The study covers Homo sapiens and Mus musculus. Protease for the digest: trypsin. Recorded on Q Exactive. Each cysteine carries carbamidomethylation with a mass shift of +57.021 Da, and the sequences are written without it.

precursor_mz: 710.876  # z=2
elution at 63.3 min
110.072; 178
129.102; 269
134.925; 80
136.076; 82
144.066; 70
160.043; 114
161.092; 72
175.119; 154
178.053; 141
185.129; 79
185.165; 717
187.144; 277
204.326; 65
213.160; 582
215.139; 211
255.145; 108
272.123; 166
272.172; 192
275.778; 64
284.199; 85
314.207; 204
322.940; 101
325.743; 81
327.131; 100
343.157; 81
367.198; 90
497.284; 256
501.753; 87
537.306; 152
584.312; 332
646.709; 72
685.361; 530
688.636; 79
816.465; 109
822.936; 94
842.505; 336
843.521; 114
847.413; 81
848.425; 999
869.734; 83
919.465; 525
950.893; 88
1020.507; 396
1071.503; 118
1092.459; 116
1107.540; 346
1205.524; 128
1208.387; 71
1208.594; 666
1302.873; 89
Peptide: LVTSTAYTSPQPR, 99%
Modified residues: none
Intensity explained: 60%
Bonds covered: 10 of 12
Protein: 1,25-dihydroxyvitamin D(3) 24-hydroxylase, mitochondrial (CYP24A1, Q07973)
Location: 27-39
Protein's organism: Homo sapiens
Neutral mass: 1419.737 Da
Order not fixed by the main ion series: L1-V2, P10-Q11
What each peak is: 175.119: y1, 272.172: y2, 497.284: y4, 584.312: y5, 685.361: y6, 848.425: y7, 919.465: y8, 1020.507: y9, 1107.540: y10, 1208.594: y11, 213.160: b2, 314.207: b3, 255.145: y2-NH3, 501.753: y9-H2O++, 185.165: a2, 136.076: Imm-Y